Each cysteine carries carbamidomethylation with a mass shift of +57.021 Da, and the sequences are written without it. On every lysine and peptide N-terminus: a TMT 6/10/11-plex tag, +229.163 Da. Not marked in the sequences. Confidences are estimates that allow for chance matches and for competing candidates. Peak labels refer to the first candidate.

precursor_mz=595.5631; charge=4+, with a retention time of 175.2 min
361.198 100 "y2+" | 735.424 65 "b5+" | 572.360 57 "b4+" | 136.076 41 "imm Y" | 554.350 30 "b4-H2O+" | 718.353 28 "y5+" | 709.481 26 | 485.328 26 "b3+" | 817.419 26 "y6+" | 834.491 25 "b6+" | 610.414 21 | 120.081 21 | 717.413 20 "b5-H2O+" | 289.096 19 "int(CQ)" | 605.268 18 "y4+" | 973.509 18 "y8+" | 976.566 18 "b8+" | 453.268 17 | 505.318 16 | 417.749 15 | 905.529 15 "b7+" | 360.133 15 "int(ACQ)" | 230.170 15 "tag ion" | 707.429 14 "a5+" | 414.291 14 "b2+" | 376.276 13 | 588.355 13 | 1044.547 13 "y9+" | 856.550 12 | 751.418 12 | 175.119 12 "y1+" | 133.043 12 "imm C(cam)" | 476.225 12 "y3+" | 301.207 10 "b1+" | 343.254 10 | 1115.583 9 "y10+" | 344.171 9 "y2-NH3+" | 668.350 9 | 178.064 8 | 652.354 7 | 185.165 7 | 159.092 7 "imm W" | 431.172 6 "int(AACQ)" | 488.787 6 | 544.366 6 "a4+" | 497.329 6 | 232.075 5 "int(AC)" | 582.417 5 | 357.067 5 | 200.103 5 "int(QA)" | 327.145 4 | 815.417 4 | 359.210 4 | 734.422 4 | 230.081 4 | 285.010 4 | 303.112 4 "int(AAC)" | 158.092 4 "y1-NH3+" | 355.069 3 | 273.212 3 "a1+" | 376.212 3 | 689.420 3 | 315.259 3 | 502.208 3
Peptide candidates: {"ALASYVAACQAAGVVIEDWR": "99%"}
Modified residues: only the fixed ones
Calculated monoisotopic mass: 2378.2256 Da
Error: -0.9 ppm
Explained intensity: 72%
Bond coverage: 17 of 19
Source protein: IgGFc-binding protein (FCGBP, Q9Y6R7)
Taxon: Homo sapiens
Neutral mass: 2378.223 Da
Order taken from the database: C9-Q10, G13-V14

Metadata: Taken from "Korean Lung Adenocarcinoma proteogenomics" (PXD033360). Species sampled: Homo sapiens. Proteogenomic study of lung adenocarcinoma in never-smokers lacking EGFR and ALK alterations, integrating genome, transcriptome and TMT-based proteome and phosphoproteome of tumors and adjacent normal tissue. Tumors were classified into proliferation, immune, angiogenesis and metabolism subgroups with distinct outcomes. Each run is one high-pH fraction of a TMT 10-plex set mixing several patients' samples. The proteins underwent trypsin digestion. MS2 spectra: HCD, acquired on Q Exactive.